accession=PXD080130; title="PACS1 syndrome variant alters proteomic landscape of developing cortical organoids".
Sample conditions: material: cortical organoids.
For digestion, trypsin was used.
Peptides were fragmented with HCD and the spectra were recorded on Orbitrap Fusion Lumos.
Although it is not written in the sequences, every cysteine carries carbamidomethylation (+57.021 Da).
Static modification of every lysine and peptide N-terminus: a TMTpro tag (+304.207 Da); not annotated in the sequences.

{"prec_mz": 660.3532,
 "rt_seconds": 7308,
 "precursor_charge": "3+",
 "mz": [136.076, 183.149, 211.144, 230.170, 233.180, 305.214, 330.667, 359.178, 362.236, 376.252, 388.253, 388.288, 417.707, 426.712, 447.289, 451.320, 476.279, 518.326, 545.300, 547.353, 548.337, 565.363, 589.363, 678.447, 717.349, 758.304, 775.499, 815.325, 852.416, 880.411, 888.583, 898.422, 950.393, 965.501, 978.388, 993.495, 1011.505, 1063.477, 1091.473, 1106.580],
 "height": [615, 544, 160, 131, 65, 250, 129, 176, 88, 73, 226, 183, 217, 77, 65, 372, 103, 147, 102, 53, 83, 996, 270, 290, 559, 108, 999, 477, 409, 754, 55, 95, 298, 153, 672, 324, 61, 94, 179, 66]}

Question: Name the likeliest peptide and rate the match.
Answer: GNS(ph)DGYIIPINK (prob. 99%)

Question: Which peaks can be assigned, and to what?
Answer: Y immonium = 136.076, int IP-CO = 183.149, int IP = 211.144, whole tag = 305.214, b1 = 362.236, y4²⁺ = 388.253, y1 = 451.320, b2 = 476.279, b3-H3PO4 = 545.300, y2-H2O = 547.353, y2-NH3 = 548.337, y2 = 565.363, y3 = 678.447, b5-H3PO4 = 717.349, b4 = 758.304, y4 = 775.499, b5 = 815.325, b6-H3PO4 = 880.411, y5 = 888.583, a6 = 950.393, b6 = 978.388, b7-H3PO4 = 993.495, a7 = 1063.477, b7 = 1091.473, b8-H3PO4 = 1106.580

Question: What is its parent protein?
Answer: Adhesion G protein-coupled receptor L2 (ADGRL2, O95490), residues 1428 to 1439.

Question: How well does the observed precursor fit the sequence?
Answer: m/z calculated: 660.3547. Resulting error: -2.2 ppm.

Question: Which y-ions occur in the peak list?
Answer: y1, y2, y3, y4 and y5.

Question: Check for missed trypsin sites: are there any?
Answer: No site was missed.